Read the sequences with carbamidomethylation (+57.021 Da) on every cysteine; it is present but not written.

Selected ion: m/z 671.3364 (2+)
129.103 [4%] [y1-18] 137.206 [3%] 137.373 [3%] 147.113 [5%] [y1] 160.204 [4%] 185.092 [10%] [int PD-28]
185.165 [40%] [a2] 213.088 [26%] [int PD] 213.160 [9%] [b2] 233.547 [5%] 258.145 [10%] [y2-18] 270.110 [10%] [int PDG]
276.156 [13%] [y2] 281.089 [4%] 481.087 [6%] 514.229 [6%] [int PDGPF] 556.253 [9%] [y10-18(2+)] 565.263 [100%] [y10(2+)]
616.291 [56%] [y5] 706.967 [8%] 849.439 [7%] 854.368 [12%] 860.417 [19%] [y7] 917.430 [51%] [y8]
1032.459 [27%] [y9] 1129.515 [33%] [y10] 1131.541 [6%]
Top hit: VLPDGPFPQDEK
Assignment confidence: 99%
Modified residues: none | Molecular formula: C61H92N14O20 | Calculated monoisotopic mass: 1340.6612 Da | Explained intensity: 88% | Residues the ladder does not order: V1-L2, P6-F7, P8-D10

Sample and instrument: The sample was sourced from Homo sapiens. For these spectra the fragmentation method was HCD.